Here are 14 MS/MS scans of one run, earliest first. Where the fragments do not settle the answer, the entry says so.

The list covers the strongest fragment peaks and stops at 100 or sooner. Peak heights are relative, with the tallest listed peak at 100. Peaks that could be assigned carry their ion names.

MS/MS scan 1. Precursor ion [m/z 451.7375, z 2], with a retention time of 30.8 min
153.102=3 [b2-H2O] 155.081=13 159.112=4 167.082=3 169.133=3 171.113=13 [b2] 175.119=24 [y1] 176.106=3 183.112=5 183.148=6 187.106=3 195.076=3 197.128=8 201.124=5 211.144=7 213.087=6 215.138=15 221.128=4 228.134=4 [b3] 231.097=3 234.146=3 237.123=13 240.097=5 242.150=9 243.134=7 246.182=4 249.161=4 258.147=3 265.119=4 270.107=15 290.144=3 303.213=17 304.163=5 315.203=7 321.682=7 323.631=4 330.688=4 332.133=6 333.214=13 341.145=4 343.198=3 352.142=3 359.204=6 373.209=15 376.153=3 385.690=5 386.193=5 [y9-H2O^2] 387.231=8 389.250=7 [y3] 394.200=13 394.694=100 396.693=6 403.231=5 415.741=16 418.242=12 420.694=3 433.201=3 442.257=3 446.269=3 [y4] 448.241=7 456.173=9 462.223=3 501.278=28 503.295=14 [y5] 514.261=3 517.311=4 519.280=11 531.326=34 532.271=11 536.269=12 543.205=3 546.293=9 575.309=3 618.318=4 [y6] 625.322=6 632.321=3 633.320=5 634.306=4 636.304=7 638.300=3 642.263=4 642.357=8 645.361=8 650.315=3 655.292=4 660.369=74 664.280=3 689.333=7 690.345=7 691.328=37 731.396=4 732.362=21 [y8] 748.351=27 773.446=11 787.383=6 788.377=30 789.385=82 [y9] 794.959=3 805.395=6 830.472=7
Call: IGGGDGGTLR 99%
Molecular formula: C36H63N13O14 | Theoretical neutral mass: 901.4617 Da | Matched intensity: 17% | Cleavage: one end was not made by the enzyme

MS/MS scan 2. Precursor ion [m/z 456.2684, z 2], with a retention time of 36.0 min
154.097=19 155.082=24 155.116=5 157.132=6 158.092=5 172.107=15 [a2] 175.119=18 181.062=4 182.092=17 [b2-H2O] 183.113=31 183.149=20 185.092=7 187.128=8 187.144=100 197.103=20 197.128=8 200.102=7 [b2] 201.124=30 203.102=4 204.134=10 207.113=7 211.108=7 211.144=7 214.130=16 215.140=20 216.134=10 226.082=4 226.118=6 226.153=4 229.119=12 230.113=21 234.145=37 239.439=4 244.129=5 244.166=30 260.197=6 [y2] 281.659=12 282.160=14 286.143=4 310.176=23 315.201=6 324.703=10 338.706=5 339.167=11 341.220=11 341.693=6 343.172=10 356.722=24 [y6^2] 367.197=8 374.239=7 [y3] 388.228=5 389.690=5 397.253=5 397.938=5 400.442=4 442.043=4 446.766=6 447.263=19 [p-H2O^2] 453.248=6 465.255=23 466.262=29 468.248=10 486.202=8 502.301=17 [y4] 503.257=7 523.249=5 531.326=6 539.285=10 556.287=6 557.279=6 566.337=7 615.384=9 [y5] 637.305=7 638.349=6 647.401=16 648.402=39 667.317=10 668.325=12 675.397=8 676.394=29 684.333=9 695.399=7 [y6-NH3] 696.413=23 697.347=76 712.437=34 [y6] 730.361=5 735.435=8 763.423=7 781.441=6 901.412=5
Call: QAPIQNIK 80%; else other 20%

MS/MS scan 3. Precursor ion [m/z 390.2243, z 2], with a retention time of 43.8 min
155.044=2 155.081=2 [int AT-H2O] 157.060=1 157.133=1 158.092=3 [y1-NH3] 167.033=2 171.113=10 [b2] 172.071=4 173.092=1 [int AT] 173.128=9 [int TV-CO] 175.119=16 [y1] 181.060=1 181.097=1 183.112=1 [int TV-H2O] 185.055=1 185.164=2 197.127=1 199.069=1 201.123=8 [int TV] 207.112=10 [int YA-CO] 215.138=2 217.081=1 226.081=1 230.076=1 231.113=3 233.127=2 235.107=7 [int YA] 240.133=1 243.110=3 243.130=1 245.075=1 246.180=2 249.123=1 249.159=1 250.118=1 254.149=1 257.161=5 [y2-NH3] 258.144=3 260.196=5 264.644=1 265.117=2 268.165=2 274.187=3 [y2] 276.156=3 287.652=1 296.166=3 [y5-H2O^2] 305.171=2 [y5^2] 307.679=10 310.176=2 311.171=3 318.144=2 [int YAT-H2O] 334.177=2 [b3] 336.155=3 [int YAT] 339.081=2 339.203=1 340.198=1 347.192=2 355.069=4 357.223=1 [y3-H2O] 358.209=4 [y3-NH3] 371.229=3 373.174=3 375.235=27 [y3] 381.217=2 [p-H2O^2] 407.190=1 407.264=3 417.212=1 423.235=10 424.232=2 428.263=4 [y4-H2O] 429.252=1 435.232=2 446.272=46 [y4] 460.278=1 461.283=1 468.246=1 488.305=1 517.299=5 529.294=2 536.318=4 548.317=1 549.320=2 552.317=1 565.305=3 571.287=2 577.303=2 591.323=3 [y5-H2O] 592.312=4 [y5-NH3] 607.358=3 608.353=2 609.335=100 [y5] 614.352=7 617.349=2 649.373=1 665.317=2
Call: GIYATVR 98%
Molecular formula: C35H58N10O10 | Theoretical neutral mass: 778.4337 Da | Matched intensity: 64% | Cleavage: one end was not made by the enzyme

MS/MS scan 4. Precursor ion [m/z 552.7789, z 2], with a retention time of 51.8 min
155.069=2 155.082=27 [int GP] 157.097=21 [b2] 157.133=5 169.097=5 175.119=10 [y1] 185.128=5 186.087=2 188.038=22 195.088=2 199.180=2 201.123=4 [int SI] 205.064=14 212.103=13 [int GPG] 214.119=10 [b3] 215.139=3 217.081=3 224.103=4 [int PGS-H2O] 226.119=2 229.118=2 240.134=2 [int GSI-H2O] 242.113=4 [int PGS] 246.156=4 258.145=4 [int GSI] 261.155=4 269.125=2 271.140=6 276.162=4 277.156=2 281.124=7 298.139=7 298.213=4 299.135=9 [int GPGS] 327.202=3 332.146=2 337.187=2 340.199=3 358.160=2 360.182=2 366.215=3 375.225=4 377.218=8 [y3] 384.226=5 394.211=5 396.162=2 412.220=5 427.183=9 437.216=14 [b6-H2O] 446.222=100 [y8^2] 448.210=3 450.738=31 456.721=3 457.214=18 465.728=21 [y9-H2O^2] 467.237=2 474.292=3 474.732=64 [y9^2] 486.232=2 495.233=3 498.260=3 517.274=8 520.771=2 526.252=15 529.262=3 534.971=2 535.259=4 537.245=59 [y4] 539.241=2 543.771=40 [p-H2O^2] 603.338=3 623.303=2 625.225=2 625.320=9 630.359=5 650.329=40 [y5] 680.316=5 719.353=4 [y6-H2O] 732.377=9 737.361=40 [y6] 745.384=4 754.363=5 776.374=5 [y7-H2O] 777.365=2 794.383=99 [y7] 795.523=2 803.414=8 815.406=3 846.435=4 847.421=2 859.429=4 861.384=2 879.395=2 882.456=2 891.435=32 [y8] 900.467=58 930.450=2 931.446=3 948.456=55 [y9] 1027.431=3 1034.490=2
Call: GVGPGSIC[Carbamidomethyl]TTR 99%
Molecular formula: C44H77N15O16S | Theoretical neutral mass: 1103.5393 Da | Matched intensity: 63% | Cleavage: one end was not made by the enzyme

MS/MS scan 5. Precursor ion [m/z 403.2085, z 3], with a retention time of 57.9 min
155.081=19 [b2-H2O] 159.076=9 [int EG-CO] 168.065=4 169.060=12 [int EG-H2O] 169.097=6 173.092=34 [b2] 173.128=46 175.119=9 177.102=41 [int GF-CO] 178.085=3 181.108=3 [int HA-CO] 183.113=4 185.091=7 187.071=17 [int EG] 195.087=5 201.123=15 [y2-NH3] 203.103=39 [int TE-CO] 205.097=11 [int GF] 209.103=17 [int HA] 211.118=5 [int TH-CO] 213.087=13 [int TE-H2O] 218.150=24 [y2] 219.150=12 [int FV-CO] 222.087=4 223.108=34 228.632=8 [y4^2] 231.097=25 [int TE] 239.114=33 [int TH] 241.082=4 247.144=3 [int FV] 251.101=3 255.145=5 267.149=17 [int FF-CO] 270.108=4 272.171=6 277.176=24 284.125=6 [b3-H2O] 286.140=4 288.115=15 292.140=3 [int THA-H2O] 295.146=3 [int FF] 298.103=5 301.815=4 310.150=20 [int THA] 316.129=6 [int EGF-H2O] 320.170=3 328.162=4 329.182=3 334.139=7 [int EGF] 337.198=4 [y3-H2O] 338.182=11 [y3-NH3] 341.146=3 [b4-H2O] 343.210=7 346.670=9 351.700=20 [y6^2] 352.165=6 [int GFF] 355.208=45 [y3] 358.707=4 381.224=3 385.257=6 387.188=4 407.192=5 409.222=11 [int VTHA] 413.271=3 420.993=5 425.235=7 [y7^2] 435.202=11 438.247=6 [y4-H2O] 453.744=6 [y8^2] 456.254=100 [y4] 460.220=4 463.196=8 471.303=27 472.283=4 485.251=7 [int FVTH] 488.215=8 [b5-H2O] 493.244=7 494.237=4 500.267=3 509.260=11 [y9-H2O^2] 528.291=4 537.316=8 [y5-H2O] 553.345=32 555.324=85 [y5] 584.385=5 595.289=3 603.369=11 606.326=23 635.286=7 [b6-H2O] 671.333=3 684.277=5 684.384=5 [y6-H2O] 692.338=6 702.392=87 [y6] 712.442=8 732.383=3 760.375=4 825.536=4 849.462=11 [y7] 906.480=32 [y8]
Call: ATEGFFVTHAK 99%
Molecular formula: C56H82N14O16 | Theoretical neutral mass: 1206.6033 Da | Matched intensity: 67% | Cleavage: one end was not made by the enzyme

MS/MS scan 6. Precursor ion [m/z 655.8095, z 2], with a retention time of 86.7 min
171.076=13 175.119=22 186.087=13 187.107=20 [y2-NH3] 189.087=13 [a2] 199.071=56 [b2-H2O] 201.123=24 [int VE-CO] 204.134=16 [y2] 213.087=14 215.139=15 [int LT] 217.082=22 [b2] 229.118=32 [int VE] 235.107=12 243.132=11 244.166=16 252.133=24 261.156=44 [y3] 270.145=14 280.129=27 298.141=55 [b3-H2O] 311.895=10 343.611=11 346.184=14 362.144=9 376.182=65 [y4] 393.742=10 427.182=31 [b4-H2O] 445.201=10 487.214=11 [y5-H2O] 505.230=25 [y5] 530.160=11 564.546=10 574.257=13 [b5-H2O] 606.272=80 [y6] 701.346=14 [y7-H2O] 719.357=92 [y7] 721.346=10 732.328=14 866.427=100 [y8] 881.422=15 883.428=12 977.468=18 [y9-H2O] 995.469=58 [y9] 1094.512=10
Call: ESVEFLTEN[Deamidated]GGK 99%
Molecular formula: C56H87N13O23 | Theoretical neutral mass: 1309.6038 Da | Matched intensity: 72%

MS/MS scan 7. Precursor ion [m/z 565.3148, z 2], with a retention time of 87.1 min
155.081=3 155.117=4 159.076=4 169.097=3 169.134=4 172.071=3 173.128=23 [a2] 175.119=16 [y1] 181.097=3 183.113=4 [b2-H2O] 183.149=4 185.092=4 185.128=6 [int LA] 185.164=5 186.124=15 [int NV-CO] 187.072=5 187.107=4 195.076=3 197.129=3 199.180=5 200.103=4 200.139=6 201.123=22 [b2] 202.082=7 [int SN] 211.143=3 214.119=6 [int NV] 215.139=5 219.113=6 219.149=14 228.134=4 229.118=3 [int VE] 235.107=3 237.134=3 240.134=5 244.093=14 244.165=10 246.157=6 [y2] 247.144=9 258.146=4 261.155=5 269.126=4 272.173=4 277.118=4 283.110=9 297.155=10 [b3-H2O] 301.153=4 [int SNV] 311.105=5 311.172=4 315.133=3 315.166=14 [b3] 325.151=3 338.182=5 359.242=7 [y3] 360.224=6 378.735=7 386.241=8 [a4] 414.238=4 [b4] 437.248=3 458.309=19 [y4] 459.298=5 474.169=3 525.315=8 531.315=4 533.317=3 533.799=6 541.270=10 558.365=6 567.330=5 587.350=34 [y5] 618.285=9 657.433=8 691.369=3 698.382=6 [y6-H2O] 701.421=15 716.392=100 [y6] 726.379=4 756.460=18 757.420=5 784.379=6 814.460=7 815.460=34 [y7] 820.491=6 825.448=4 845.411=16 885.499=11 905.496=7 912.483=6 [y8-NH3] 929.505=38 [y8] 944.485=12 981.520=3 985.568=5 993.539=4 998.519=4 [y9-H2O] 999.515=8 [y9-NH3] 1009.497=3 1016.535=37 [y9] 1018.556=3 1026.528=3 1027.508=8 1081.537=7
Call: LSNVEEVLAR 99%
Molecular formula: C48H84N14O17 | Theoretical neutral mass: 1128.6139 Da | Matched intensity: 51% | Cleavage: one end was not made by the enzyme

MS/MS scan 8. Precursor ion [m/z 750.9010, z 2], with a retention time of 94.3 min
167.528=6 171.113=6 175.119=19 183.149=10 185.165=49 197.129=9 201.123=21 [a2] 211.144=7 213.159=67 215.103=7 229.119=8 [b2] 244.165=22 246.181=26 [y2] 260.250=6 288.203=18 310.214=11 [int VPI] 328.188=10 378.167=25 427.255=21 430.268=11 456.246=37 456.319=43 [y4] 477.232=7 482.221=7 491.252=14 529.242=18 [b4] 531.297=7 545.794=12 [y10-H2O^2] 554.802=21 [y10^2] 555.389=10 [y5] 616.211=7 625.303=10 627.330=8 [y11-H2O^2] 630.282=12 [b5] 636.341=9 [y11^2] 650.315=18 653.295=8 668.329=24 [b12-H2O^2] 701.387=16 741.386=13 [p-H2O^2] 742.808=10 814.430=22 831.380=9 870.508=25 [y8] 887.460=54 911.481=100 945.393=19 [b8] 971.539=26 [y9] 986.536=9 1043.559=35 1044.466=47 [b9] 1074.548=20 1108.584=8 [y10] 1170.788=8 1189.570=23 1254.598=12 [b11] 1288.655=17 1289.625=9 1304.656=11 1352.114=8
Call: DLYHTGEEVPIVK with an M+1 precursor 90%
Molecular formula: C68H106N16O22 | Theoretical neutral mass: 1498.7668 Da | Matched intensity: 33%

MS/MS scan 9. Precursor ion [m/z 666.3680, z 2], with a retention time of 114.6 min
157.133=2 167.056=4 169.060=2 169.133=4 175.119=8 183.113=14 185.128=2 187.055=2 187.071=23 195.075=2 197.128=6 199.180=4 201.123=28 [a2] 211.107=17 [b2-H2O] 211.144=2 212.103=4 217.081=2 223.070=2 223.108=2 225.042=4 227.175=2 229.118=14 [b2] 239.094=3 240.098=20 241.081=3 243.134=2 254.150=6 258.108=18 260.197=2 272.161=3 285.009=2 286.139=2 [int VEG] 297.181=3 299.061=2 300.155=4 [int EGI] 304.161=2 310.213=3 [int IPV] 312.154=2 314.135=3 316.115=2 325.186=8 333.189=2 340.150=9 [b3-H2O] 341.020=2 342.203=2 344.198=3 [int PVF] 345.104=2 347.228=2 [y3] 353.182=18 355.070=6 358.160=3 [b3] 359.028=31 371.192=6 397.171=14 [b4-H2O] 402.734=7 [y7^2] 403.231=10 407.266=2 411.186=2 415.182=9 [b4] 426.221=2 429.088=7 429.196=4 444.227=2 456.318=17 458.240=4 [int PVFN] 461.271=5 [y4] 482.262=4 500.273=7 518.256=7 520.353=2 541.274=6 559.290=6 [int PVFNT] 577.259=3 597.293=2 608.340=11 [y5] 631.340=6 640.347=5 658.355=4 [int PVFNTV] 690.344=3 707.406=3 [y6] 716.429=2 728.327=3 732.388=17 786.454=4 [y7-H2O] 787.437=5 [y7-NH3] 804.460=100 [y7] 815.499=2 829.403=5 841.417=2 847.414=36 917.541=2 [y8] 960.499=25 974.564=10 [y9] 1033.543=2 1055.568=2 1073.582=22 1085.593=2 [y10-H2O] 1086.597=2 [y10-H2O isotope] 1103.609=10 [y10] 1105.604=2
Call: EVEGIPVFNTVK 90%
Molecular formula: C61H98N14O19 | Theoretical neutral mass: 1330.7133 Da | Matched intensity: 39% | Cleavage: one end was not made by the enzyme

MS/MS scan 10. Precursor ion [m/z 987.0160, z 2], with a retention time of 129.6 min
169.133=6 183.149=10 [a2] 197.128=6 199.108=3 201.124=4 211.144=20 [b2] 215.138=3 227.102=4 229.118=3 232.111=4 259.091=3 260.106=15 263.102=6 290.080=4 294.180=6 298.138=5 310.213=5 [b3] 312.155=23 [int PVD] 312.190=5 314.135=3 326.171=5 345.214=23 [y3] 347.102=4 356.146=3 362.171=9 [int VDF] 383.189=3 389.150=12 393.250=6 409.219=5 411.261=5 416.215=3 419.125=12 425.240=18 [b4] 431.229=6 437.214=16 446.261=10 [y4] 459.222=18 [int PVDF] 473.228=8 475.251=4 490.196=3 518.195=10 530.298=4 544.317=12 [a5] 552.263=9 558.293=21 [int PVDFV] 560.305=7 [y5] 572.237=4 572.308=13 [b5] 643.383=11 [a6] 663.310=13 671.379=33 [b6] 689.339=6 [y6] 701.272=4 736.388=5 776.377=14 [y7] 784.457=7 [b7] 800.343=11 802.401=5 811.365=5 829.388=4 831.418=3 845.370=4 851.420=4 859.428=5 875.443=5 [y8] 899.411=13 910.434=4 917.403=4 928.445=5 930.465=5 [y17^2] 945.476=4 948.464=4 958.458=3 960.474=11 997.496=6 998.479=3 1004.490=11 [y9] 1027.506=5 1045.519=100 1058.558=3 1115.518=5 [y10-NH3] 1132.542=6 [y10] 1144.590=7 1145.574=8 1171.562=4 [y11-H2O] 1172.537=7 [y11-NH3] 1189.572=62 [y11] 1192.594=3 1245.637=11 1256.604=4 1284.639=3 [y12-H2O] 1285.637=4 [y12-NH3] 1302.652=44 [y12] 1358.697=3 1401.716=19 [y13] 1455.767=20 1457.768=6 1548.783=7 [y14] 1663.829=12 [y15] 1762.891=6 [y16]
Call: LPVDFVIGQEVSENTPTK 99%
Molecular formula: C88H141N21O30 | Theoretical neutral mass: 1972.0153 Da | Matched intensity: 48% | Cleavage: one end was not made by the enzyme

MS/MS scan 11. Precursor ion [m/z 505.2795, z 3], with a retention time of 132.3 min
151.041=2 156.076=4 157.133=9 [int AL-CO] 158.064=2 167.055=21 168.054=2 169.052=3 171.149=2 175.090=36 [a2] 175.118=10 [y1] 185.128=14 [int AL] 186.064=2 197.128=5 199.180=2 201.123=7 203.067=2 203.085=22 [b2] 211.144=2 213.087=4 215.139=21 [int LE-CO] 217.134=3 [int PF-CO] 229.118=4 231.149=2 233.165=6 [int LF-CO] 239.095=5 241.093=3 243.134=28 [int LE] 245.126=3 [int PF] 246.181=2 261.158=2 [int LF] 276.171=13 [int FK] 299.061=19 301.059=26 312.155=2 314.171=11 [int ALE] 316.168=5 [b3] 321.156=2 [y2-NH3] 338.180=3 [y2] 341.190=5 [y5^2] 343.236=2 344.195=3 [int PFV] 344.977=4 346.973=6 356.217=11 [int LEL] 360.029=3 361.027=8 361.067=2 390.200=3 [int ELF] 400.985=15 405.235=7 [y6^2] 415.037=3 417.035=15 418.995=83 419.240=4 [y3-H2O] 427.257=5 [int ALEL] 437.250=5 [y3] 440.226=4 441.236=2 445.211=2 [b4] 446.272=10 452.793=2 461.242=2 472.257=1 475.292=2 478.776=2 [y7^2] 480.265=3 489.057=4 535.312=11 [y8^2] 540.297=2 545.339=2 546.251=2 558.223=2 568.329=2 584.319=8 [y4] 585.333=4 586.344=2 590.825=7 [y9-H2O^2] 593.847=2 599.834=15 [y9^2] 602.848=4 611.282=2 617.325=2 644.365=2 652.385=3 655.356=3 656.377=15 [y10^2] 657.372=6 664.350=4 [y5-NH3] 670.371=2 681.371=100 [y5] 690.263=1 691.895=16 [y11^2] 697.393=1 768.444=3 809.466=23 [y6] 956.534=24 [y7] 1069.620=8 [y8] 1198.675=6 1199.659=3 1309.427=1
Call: MALELFKPFVYR 99%
Molecular formula: C74H112N16O16S | Theoretical neutral mass: 1512.8163 Da | Matched intensity: 57% | Cleavage: one end was not made by the enzyme

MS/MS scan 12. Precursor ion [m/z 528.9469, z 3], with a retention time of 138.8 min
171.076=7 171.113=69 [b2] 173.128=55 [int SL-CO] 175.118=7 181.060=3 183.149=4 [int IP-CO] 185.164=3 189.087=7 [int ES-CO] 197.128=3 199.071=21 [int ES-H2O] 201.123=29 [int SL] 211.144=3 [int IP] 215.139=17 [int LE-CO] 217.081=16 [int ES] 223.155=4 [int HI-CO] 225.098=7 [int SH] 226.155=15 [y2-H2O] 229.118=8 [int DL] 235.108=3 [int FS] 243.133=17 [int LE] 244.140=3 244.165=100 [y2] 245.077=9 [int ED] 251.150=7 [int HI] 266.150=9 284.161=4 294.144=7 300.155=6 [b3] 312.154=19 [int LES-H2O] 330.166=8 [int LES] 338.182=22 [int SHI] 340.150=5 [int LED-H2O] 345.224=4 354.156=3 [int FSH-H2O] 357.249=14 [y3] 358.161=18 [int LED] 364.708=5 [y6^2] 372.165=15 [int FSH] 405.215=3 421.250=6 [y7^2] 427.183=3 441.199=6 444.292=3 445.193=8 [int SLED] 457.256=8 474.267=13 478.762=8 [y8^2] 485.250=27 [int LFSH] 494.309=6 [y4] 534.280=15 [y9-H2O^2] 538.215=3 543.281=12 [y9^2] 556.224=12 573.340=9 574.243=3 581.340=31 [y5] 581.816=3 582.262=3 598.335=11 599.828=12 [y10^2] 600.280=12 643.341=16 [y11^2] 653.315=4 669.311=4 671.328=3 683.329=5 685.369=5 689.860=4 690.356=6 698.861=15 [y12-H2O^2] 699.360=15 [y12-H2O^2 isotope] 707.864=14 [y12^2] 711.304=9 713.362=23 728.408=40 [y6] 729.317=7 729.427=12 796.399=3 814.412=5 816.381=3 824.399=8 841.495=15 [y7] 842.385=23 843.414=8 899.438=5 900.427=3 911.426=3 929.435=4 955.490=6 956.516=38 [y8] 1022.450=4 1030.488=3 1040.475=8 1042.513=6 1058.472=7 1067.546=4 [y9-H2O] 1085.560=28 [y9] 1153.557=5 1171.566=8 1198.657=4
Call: GLESLEDLFSHIPK 99%
Molecular formula: C72H113N17O23 | Theoretical neutral mass: 1583.8195 Da | Matched intensity: 71% | Cleavage: one end was not made by the enzyme

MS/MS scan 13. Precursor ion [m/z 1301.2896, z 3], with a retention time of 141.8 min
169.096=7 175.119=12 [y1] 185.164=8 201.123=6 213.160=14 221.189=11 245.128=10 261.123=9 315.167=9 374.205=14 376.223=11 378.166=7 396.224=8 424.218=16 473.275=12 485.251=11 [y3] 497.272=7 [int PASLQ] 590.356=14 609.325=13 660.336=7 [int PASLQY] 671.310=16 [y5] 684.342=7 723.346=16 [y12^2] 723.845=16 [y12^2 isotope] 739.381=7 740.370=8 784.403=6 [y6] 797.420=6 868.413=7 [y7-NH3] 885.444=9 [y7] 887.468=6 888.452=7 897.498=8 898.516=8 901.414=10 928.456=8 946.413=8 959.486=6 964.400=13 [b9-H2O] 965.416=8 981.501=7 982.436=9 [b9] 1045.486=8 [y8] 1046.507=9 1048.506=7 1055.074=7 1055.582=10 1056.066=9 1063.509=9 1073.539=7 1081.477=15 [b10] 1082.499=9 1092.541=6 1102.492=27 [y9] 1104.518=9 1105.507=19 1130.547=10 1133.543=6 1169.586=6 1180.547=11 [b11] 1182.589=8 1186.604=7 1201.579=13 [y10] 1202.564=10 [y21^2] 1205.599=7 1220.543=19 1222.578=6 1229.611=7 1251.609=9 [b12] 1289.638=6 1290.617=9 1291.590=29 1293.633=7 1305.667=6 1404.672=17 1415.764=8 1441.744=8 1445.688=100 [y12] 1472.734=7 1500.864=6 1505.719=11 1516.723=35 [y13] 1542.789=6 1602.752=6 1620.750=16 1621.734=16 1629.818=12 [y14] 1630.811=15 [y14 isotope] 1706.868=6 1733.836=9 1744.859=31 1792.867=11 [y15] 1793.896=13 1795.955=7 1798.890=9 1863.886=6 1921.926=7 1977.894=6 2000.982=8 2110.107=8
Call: EGAMEYTTVVVASASDPASLQYLAPFVGC[Carbamidomethyl]TIGEYFR with an M+2 precursor 90%
Molecular formula: C175H263N41O56S2 | Theoretical neutral mass: 3898.8434 Da | Matched intensity: 36%

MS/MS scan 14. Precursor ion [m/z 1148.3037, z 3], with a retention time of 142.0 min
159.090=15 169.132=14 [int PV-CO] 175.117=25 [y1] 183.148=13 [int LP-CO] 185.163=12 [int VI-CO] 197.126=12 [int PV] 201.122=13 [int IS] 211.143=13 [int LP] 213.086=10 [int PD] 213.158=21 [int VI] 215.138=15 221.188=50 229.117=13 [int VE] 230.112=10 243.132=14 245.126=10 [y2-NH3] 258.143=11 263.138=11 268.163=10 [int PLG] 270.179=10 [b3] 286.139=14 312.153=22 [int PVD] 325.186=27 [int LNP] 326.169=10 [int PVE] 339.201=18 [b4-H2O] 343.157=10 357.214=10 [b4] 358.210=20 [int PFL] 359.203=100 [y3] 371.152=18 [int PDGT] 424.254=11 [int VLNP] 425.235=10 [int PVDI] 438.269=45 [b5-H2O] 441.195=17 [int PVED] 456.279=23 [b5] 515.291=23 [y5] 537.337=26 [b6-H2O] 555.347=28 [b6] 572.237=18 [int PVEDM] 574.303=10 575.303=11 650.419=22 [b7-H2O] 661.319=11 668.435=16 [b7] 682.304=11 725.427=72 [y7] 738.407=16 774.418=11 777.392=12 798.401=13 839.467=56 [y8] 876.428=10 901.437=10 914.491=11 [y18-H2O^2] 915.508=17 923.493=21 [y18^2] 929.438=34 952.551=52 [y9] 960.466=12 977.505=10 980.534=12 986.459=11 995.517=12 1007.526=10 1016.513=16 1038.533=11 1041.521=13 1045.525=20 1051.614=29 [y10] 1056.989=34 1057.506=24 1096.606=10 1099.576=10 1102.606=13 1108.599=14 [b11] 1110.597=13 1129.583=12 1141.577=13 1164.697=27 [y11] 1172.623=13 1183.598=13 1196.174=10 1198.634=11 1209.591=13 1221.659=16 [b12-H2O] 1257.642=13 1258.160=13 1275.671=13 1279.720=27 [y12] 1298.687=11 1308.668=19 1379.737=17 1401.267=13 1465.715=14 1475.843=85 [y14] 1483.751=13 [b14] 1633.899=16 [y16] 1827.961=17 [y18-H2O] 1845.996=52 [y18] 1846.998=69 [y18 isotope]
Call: GVISVVLPVEDMPFLPDGTPVDIVLNPLGVPSR with an M+1 precursor 90%
Molecular formula: C158H257N37O46S | Theoretical neutral mass: 3440.8629 Da | Matched intensity: 62%

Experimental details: In terms of species, the sample is from Aquifex aeolicus. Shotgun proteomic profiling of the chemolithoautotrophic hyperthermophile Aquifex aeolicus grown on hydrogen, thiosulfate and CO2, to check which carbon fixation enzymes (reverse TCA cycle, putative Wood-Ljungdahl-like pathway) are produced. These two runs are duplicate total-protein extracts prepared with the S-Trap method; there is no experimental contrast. Sample conditions: strain: VF5; material: cells; medium: SME mineral medium with thiosulfate under H2/CO2; time: late exponential phase; extract: total protein extract (5% SDS), S-Trap digestion. The enzyme used for digestion was trypsin. Peptides were fragmented with HCD and the spectra were recorded on Q Exactive.